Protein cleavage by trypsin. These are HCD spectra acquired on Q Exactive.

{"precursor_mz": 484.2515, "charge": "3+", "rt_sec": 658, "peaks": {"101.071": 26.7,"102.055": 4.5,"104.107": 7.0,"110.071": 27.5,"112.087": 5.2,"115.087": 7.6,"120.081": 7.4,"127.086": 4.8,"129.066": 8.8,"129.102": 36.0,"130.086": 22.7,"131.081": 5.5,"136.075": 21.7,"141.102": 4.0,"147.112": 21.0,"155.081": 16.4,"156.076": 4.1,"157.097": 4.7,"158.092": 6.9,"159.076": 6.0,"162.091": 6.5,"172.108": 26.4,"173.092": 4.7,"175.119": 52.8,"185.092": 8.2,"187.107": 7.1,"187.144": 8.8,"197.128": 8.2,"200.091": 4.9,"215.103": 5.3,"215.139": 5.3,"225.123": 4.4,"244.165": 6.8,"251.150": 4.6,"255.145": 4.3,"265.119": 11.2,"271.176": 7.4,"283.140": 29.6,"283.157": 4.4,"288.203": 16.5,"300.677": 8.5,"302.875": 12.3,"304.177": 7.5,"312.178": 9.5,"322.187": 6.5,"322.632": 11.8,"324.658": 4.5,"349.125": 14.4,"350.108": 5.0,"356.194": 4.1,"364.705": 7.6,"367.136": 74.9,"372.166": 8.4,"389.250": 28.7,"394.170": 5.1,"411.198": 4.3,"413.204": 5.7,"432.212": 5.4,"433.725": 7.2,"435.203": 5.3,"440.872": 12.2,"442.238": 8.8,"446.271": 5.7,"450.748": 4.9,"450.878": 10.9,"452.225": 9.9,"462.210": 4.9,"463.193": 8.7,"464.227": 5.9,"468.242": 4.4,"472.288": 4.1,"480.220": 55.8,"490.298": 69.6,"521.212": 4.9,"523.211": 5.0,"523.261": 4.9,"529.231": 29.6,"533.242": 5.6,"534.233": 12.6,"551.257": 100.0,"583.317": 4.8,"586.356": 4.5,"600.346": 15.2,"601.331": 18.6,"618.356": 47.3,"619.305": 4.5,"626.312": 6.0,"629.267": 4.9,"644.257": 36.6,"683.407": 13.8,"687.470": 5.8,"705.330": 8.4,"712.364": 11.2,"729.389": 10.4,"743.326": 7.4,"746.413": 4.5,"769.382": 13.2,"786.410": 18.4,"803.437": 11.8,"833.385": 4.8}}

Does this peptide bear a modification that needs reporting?
No modification to report.

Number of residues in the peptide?
Peptide length = 13 residues.

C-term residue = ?
It is arginine (R).

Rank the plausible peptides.
DNHLAPGQQTTLR
Reliability: 0.99
Other possibilities: nothing close

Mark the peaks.
101.071 -> imm Q | 110.071 -> imm H | 112.087 -> imm R-NH3 | 127.086 -> internal PG-CO | 155.081 -> internal PG | 158.092 -> y1-NH3 | 175.119 -> y1 | 187.144 -> internal TL-CO | 197.128 -> internal TL-H2O | 215.139 -> internal TL | 251.150 -> internal HL | 271.176 -> y2-NH3 | 283.140 -> internal PGQ | 288.203 -> y2 | 300.677 -> y5-H2O^2 | 322.187 -> internal HLA | 324.658 -> b6^2 | 349.125 -> b3-H2O | 350.108 -> b3-NH3 | 364.705 -> y6-H2O^2 | 367.136 -> b3 | 389.250 -> y3 | 411.198 -> internal PGQQ | 442.238 -> y8-NH3^2 | 450.748 -> y8^2 | 452.225 -> a4 | 462.210 -> b4-H2O | 463.193 -> b4-NH3 | 472.288 -> y4-H2O | 480.220 -> b4 | 490.298 -> y4 | 523.261 -> a5 | 533.242 -> b5-H2O | 534.233 -> b5-NH3 | 551.257 -> b5 | 600.346 -> y5-H2O | 601.331 -> y5-NH3 | 618.356 -> y5 | 705.330 -> b7 | 729.389 -> y6-NH3 | 746.413 -> y6 | 786.410 -> y7-NH3 | 803.437 -> y7 | 833.385 -> b8

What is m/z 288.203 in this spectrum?
m/z 288.203 is identified as y2, representing the last 2 residues (LR), charge 1+.

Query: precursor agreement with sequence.
Compared with the calculated m/z (484.2514), the error amounts to +0.2 ppm.

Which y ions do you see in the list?
y1, y2, y3, y4, y5, y6, y7 and y8.

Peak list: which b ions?
b3, b4, b5, b6, b7 and b8.